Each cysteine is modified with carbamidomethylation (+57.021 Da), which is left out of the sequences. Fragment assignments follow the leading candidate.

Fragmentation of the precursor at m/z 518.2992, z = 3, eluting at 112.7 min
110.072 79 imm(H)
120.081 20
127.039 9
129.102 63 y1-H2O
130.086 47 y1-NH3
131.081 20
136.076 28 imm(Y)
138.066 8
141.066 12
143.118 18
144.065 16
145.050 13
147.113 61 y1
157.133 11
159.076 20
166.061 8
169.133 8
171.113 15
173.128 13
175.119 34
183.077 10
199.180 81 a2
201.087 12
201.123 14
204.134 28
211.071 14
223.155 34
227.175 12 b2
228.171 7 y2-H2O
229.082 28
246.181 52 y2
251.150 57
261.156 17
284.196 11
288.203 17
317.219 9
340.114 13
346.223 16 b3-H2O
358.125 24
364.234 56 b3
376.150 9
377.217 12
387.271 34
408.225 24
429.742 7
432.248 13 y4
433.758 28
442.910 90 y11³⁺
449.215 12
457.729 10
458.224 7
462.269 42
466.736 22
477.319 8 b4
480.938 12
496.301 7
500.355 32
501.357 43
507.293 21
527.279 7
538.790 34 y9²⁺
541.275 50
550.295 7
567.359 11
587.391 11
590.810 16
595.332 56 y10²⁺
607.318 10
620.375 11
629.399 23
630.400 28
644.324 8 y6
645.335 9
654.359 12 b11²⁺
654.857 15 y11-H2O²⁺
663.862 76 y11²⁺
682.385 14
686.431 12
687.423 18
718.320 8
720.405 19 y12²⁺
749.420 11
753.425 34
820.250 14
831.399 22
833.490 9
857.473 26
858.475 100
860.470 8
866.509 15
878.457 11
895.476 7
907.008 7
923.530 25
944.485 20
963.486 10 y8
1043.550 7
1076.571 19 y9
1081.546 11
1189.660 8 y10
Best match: LIHLIYRPDGEVK (0.99)
Modifications: none; Monoisotopic mass: 1551.8773 Da; Precursor error: -1.0 ppm; Explained intensity: 38%; Bond coverage: 9 of 12

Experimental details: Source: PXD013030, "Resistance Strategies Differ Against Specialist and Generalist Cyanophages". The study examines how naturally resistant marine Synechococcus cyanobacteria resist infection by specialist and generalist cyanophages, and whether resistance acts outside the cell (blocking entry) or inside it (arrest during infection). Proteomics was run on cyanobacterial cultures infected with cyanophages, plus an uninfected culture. The sample: organism: Synechococcus; treatment: cyanophage infection. The proteins underwent trypsin digestion. MS2 spectra: HCD, acquired on Q Exactive.